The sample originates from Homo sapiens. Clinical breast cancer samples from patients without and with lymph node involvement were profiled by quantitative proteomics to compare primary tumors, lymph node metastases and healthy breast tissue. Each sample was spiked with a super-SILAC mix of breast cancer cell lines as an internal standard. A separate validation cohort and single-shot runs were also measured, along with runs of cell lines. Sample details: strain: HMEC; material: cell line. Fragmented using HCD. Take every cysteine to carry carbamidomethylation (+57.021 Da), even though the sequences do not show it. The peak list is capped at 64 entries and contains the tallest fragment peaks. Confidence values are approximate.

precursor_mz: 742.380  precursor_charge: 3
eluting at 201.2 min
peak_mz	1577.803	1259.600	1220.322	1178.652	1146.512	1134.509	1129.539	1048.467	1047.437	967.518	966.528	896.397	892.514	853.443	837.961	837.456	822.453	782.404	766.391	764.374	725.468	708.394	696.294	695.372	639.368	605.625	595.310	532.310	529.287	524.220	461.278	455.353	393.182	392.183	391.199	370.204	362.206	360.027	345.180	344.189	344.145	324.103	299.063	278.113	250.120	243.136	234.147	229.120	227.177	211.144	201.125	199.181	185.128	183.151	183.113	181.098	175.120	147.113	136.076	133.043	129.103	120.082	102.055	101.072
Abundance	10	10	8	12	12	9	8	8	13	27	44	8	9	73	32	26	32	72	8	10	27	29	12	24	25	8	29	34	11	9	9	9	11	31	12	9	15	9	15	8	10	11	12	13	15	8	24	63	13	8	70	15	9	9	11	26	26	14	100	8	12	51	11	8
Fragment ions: 147.113 y1 +K, 234.147 y2 +S, 362.206 y3 +Q, 461.278 y4 +V, 532.310 y5 +A, 695.372 y6 +Y, 782.404 y7 +S, 853.443 y8 +A, 966.528 y9 +L, 837.456 y16++, 229.120 b2 +DI, 392.183 b3 +Y, 1047.437 b9, 1146.512 b10 +V, 1259.600 b11 +L, 129.103 y1-H2O, 344.189 y3-H2O, 345.180 y3-NH3, 201.125 a2, 185.128 internal-LA, 199.181 internal-LL-CO, 227.177 internal-LL, 324.103 internal-YC, 595.310 internal-PPETAV, 101.072 imm. Q, 102.055 imm. E, 133.043 imm. C(cam), 136.076 imm. Y, 837.961 y16++ M+1
Candidate sequences:
1. DIYCPPETAVLLASYAVQSK (firm, 99%)
Modified residues: only the fixed ones; Formula: C100H157N23O32S; Explained intensity: 61%; Stretches of unproven order: D1-I2, P5-A9